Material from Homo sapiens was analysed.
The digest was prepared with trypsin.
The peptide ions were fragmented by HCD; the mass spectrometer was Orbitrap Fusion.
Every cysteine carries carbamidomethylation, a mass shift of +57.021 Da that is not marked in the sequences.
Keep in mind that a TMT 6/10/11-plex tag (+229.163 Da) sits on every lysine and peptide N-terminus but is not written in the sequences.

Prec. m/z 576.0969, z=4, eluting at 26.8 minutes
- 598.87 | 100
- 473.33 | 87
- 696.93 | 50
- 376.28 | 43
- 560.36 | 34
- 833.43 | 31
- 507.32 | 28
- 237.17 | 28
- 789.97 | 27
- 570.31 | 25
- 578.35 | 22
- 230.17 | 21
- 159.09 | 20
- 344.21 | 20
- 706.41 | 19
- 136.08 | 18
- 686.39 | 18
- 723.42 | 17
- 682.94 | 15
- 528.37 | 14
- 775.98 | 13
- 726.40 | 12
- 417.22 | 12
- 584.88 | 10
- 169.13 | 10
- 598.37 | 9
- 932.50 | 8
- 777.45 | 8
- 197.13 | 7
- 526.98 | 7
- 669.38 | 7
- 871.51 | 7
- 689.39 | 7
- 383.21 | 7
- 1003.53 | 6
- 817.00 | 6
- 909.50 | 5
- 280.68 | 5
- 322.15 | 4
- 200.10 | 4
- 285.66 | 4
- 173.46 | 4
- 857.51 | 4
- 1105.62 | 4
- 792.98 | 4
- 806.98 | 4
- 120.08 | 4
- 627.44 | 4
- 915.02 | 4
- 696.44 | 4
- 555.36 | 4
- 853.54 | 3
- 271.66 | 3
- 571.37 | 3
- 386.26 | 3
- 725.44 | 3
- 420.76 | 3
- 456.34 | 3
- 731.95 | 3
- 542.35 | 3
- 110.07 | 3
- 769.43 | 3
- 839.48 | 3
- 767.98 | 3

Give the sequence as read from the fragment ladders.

The precursor has m/z 576.0969 and charge 4+, which gives a neutral mass of 2300.358 Da.

y ions read from the C-terminal end; the starting point is water plus a proton (19.018):
y1 376.28: +357.26 = K(+229.16)
y2 473.33: +97.05 = P
y3 560.36: +87.03 = S
y4 723.42: +163.06 = Y
y5 909.50: +186.08 = W
y7 1105.62: +196.12 = perhaps P + V (order unknown)
The gap from the last y ion to the whole peptide (MH+) is 1195.75, which corresponds to a stretch that the mass alone does not identify

b ions read from the N-terminal end; the starting point is a proton (1.007):
b1 344.21: +343.20 = N with the terminal +229.16
b3 570.31: +226.10 = perhaps E + P (order unknown)
b4 669.38: +99.07 = V
b5 726.40: +57.02 = G
b6 839.48: +113.08 = L/I

The complement of y 1105.62 lies 357.27 from b 839.48: K(+229.16)

Sequence with mass gaps: N[gap 226.10]VGLK[gap 196.12]WYSPK. Leu and Ile weigh the same, so both are written L.

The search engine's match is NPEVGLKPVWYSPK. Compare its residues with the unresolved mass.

PE accounts for the 226.10 gap (calc. 226.095).
PV accounts for the 196.12 gap (calc. 196.121).
Calculated mass 2300.350 Da; observed 2300.358 Da.

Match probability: 99%
Peak assignments:
b7++	598.87
y2	473.33
b9++	696.93
y1	376.28
y3	560.36
y2++	237.17
b10++	789.97
b3	570.31
tag ion	230.17
immonium W	159.09
b1	344.21
immonium Y	136.08
y4	723.42
internal GLK	528.37
b5	726.40
internal PV-CO	169.13
internal PV	197.13
b4	669.38
b11++	871.51
internal PVW	383.21
y10++	817.00
y5	909.50
y3++	280.68
y7	1105.62
internal VGLK	627.44
b12++	915.02
internal PEVGLK	853.54
y8++	731.95
y3-H2O	542.35
b6	839.48